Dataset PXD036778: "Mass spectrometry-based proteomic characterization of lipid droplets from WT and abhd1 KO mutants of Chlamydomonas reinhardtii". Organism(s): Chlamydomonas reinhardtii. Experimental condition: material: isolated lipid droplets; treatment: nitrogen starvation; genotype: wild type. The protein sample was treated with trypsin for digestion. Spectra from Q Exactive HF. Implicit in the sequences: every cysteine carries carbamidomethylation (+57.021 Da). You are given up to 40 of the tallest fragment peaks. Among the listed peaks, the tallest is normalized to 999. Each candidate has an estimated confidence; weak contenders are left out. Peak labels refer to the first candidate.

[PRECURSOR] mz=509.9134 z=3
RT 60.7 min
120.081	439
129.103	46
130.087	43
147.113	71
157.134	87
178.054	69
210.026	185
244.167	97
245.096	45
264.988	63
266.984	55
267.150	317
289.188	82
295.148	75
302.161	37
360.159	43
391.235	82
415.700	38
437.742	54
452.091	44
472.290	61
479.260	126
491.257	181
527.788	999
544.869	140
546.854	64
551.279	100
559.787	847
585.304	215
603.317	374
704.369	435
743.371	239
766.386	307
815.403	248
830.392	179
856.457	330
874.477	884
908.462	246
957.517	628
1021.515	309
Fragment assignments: 147.113 y1 | 289.188 y3 | 704.369 y7 | 874.477 y9 | 437.742 y9²⁺ | 1021.515 y10 | 559.787 y11²⁺ | 295.148 b2 | 129.103 y1-H2O | 130.087 y1-NH3 | 957.517 y10-CH4SO | 527.788 y11-CH4SO²⁺ | 551.279 y11-NH3²⁺ | 267.150 a2 | 245.096 internal-PM[Oxidation] | 360.159 internal-FDP | 120.081 imm(F)
Potential peptides:
1. FFDPM[Oxidation]GLSRGDAAK | 99%
Elemental formula: C67H102N18O21S
Theoretical neutral mass: 1526.7188 Da
Cleavages seen: 7 of 13
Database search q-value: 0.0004